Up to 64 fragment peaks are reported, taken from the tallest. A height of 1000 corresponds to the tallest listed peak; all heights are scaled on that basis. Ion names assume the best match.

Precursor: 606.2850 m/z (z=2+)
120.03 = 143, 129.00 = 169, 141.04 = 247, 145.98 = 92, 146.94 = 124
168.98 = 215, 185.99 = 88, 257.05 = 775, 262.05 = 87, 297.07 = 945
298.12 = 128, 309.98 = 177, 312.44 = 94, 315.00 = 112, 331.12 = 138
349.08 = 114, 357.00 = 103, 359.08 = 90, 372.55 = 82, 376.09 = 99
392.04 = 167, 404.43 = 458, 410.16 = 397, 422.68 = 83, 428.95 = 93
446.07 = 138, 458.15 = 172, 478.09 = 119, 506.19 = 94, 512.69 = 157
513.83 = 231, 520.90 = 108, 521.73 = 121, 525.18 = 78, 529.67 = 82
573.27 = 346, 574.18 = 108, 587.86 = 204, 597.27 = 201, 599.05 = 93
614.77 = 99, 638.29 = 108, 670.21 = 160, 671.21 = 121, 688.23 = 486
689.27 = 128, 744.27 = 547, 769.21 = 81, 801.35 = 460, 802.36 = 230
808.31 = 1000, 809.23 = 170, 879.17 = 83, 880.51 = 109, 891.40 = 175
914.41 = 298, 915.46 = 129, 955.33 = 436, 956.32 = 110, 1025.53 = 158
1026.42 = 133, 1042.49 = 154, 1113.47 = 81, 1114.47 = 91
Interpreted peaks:
- immonium F, 120.03
- b2+, 129.00
- b3+, 257.05
- a4+, 376.09
- prec-H2O++, 597.27
- y7+, 808.31
- y7+ M+1, 809.23
- y8+, 955.33
- y8+ M+1, 956.32
Proposed peptide: AGQFPFM(ox)ANGR - high, 85%
Modifications: oxidation on M7
Formula: C53H78N16O15S
Share of listed intensity explained: 24%
Cleavages seen: 3 of 10
Source protein: Dihydrolipoyl dehydrogenase (odhL, P52992)
Organism: Cupriavidus necator
Neutral mass: 1210.555 Da
Order not fixed by the main ion series: A1-G2, P5-R11

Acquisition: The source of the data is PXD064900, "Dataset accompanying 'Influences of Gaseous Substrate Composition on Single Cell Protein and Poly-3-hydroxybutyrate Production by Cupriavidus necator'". The sample is from Cupriavidus necator H16. Experimental condition: strain: H16 (ATCC 17699); material: cell pellet; medium: defined minimal medium DSM 55 modified. Enzymatic digestion was performed using trypsin. The mass spectrometer used for acquisition was Orbitrap Fusion Lumos. Fragments were measured at unit resolution, so match them within 0.5 m/z.